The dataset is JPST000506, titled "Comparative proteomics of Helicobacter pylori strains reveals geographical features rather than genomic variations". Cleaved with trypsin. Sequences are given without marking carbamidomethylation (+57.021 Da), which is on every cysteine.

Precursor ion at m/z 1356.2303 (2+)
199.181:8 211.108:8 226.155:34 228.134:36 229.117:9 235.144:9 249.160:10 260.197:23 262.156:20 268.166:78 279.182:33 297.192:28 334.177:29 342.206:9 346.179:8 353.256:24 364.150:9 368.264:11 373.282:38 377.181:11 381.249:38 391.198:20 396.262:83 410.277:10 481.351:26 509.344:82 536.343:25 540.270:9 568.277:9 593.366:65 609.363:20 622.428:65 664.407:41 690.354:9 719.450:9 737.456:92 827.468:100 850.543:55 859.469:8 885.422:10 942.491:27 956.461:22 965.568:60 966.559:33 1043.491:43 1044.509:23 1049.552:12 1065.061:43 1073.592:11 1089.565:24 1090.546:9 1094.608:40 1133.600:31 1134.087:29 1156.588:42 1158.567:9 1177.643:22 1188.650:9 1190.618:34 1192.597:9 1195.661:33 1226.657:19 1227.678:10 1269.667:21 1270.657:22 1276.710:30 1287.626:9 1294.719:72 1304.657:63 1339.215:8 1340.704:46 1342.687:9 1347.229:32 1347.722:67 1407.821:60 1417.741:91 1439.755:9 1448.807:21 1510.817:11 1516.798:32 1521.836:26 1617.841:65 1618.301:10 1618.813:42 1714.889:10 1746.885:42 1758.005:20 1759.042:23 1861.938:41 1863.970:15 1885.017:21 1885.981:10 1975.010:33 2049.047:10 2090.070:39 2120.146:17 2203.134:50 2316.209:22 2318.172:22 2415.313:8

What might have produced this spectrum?
KPAVILDLDETVLNTFDYAGYLIK - very high, 99%

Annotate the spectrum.
| m/z | ion |
|---|---|
| 827.468 | y7 |
| 737.456 | b7 |
| 1417.741 | y12 |
| 396.262 | b4 |
| 509.344 | b5 |
| 268.166 | PAV internal |
| 1294.719 | b12 |
| 1347.722 | p-NH3^2+ |
| 1617.841 | y14 |
| 622.428 | b6 |
| 593.366 | y5 |
| 1304.657 | y11 |
| 1407.821 | b13 |
| 965.568 | b9 |
| 850.543 | b8 |
| 2203.134 | y19 |
| 1746.885 | y15 |
| 664.407 | y6 |
| 1861.938 | y16 |
| 1094.608 | b10 |
| 2090.070 | y18 |
| 381.249 | PAVI internal |
| 373.282 | y3 |
| 228.134 | LN internal |
| 226.155 | b2 |
| 1190.618 | y10 |
| 1195.661 | b11 |
| 1975.010 | y17 |
| 279.182 | b3-H2O |
| 1347.229 | p-H2O^2+ |
| 1516.798 | y13 |
| 1276.710 | b12-H2O |
| 334.177 | GYL internal |
| 297.192 | b3 |
| 942.491 | y8 |
| 1521.836 | b14 |
| 481.351 | a5 |
| 536.343 | y4 |
| 1089.565 | y9 |
| 260.197 | y2 |
| 1177.643 | b11-H2O |
| 2316.209 | y20 |
| 1885.017 | b17 |
| 609.363 | PAVILD internal |
| 1226.657 | b22^2+ |
| 368.264 | a4 |
| 719.450 | b7-H2O |
| 364.150 | TFD internal |
| 229.117 | LD internal |
| 342.206 | ILD internal |
| 1287.626 | y11-NH3 |
| 2415.313 | y21 |

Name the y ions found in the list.
y2, y3, y4, y5, y6, y7, y8, y9, y10, y11, y12, y13, y14, y15, y16, y17, y18, y19, y20 and y21.

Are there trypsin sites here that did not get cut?
None.

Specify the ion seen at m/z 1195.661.
m/z 1195.661, ion b11, the first 11 residues (KPAVILDLDET), charge 1+.

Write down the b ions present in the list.
b2, b3, b4, b5, b6, b7, b8, b9, b10, b11, b12, b13, b14, b17 and b22.